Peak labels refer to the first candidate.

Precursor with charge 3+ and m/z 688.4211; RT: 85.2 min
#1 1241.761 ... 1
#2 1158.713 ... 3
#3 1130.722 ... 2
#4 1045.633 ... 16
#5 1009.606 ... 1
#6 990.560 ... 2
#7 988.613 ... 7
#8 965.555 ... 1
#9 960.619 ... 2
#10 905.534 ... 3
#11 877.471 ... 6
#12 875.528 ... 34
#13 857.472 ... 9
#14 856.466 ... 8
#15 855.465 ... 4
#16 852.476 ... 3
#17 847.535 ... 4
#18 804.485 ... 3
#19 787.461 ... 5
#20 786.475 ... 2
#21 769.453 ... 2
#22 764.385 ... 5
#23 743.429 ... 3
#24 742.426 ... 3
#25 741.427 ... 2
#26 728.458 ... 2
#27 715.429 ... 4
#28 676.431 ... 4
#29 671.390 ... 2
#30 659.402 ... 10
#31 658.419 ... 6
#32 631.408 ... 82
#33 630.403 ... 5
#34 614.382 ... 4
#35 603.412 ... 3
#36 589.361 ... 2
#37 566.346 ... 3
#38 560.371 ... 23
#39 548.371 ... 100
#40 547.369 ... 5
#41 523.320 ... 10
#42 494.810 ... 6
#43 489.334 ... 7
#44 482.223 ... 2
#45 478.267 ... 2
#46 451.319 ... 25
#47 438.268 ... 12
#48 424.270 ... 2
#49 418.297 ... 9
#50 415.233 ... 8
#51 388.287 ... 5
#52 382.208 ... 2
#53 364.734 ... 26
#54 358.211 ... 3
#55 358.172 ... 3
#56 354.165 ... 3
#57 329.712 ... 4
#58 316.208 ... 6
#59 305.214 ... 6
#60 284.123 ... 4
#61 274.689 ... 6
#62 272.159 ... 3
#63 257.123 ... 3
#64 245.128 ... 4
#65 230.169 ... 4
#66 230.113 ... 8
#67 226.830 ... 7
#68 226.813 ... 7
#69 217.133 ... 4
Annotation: 451.319 [y1 +K[+304.2071]] | 548.371 [y2 +P] | 274.689 [y2^2] | 676.431 [y3 +Q] | 804.485 [y4 +Q] | 905.534 [y5 +T] | 418.297 [b1 +[+304.2071]-L] | 489.334 [b2 +A] | 560.371 [b3 +A] | 631.408 [b4 +A] | 728.458 [b5 +P] | 875.528 [b6 +F] | 988.613 [b7 +L] | 1045.633 [b8 +G] | 1158.713 [b9 +L] | 658.419 [y3-H2O] | 659.402 [y3-NH3] | 786.475 [y4-H2O] | 787.461 [y4-NH3] | 1241.761 [b10-H2O] | 603.412 [a4] | 847.535 [a6] | 960.619 [a7] | 1130.722 [a9] | 217.133 [int PF-CO] | 230.113 [int TQ] | 245.128 [int PF] | 257.123 [int QQ] | 272.159 [int GLT] | 358.172 [int TQQ] | 358.211 [int PFL] | 415.233 [int PFLG] | 305.214 [cleaved tag]
Top candidate: [+304.2071]-LAAAPFLGLTQQPK[+304.2071]
Conf.: 99%
Modifications: a TMTpro tag on the N-terminus and a TMTpro tag on K14 | Formula: C84[13C]14H161N19[15N]4O24 | Mass error: -1.0 ppm | Explained intensity: 69% | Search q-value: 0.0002 | Protein: Transcriptional regulator (lysR, Q6MP58) | Position in protein: 199-212 | Species: Bdellovibrio bacteriovorus | Order taken from the database: none

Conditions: The material is from Bdellovibrio bacteriovorus HD100. Experimental condition: strain: HD100 and K-12 MG1655; material: cell pellet; genotype: wild type; medium: Ca/HEPES buffer. Peptides were generated by digestion with trypsin. Source instrument: Orbitrap Fusion Lumos.